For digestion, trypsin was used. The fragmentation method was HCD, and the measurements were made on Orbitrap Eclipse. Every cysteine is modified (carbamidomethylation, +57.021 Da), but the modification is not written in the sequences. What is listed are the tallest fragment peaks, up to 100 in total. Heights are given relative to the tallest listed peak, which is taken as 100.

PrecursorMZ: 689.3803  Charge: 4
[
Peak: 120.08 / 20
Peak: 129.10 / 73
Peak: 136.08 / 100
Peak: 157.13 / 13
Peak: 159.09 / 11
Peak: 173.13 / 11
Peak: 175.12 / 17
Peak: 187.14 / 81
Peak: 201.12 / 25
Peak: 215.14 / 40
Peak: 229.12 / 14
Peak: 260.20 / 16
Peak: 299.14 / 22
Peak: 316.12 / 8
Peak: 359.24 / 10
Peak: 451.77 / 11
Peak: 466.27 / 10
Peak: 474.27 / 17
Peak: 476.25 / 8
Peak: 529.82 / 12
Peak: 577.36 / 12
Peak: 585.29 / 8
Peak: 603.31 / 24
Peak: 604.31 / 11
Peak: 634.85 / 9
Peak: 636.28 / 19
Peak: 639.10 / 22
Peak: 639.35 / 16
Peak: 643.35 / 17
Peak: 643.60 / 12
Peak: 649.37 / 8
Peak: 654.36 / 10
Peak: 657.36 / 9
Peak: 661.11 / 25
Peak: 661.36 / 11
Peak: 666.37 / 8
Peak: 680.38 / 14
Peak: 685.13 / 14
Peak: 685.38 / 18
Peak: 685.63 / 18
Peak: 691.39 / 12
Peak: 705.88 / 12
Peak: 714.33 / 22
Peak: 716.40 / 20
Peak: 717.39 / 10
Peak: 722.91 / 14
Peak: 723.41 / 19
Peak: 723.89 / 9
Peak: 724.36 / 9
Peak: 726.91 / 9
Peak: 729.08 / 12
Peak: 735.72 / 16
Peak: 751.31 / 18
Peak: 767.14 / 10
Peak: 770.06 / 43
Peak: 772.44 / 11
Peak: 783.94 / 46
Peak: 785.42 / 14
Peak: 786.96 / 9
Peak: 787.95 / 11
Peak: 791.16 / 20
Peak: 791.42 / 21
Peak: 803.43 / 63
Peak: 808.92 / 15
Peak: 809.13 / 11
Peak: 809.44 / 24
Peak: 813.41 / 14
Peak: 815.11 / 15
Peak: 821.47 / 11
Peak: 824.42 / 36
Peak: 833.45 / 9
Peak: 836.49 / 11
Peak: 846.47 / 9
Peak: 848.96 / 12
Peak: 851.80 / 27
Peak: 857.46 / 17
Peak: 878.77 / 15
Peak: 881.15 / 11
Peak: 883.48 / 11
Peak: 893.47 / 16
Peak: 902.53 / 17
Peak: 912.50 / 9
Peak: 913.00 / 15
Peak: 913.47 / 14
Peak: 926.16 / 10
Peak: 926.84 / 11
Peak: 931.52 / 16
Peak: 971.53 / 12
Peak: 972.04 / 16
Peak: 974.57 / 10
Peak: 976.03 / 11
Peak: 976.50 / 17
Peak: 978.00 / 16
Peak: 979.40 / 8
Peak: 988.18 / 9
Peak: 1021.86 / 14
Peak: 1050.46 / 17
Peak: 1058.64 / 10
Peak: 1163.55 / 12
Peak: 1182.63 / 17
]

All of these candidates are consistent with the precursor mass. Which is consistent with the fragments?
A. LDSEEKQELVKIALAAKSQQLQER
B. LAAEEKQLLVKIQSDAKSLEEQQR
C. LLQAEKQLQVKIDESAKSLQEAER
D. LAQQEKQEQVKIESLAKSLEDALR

Pick D, LAQQEKQEQVKIESLAKSLEDALR.

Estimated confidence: firm
Fragment annotation: {"a2": 157.13, "y1": 175.12, "y3": 359.24, "y8 2+": 466.27, "y4": 474.27, "y5-H2O": 585.29, "y5": 603.31, "y22 4+": 643.35, "y22 4+ iso1": 643.60, "y12-H2O 2+": 657.36, "y23 4+": 661.11, "y12 2+": 666.37, "b18 3+": 680.38, "precursor-NH3 4+": 685.13, "precursor-NH3 4+ iso1": 685.38, "precursor-NH3 4+ iso2": 685.63, "y6": 716.40, "y13 2+": 722.91, "y13 2+ iso1": 723.41, "y19 3+": 729.08, "y7-H2O": 785.42, "y14 2+": 786.96, "y7": 803.43, "y15 2+": 836.49, "y22 3+": 857.46, "y23 3+": 881.15, "b16 2+": 912.50, "b16 2+ iso1": 913.00, "y8": 931.52, "b10": 1182.63}